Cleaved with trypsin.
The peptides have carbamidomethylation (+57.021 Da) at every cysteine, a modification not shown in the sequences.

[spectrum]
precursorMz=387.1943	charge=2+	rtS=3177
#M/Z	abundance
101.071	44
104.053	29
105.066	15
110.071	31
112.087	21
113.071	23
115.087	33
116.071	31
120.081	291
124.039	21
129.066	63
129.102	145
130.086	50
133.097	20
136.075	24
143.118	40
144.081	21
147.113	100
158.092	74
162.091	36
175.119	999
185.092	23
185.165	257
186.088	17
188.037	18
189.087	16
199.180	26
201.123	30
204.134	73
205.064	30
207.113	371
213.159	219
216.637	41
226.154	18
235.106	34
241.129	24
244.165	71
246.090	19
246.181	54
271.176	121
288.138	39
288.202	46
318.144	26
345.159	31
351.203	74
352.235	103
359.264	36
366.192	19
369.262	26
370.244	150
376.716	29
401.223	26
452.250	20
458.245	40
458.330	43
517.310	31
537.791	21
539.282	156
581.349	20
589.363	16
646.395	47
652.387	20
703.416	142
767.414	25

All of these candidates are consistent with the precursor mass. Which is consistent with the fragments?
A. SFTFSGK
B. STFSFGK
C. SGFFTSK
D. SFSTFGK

Option D.

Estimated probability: 98%
Peaks accounted for:
147.113: y1+
204.134: y2+
351.203: y3+
452.250: y4+
539.282: y5+
235.106: b2+
129.102: y1-H2O+
130.086: y1-NH3+
207.113: a2+
120.081: F immonium
Probable co-eluting peptide: AGGMVLVK/2 at m/z 387.73, with b2+ 129.066, b3+ 186.088, y2+ 246.181, y3+ 359.264, y4+ 458.330, y6+ 646.395, y7+ 703.416